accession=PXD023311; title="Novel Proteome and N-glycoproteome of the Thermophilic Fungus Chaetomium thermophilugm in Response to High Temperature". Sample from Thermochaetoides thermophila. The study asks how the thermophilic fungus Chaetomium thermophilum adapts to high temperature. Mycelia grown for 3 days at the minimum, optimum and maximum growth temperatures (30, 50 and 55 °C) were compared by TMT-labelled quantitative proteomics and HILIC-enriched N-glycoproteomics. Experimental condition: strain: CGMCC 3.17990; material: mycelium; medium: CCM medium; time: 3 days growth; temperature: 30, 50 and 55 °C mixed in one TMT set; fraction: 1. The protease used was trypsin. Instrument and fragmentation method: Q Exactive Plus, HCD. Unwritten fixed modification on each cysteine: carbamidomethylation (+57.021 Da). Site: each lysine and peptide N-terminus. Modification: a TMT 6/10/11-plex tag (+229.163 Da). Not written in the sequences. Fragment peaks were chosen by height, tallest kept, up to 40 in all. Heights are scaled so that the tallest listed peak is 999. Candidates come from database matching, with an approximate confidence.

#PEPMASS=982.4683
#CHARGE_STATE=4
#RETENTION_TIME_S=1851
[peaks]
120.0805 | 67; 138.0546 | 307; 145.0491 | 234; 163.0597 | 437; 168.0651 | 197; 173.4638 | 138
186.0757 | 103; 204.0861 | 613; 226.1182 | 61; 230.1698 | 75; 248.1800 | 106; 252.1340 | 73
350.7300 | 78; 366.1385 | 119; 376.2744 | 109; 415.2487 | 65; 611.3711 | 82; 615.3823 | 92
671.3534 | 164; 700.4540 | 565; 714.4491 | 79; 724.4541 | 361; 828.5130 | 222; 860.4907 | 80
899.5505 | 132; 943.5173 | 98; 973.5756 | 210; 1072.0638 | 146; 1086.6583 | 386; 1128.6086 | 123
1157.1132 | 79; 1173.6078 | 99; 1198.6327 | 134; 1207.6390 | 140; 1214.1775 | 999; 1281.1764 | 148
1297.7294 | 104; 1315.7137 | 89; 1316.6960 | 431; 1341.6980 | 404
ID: VN(HexNAc2Hex8)ITILPATENDVVEIVR
How sure: good
Calculated mass: 3925.8491 Da
Intensity explained: 42%
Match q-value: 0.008
Protein match: Putative FAD binding protein (CTHT_0046740, G0S9Q6)
Location: 87-104
Protein's organism: Chaetomium thermophilum
Matched peaks: 138.0546 (oxonium HexNAc fragment), 168.0651 (oxonium HexNAc-2H2O), 186.0757 (oxonium HexNAc-H2O), 204.0861 (oxonium HexNAc), 230.1698 (tag ion), 366.1385 (oxonium HexHexNAc), 615.3823 (y5), 671.3534 (y12^2), 714.4491 (y6), 943.5173 (y8), 1173.6078 (y10), 1214.1775 (Y1^2), 1315.7137 (Y2^2), 1341.6980 (y12)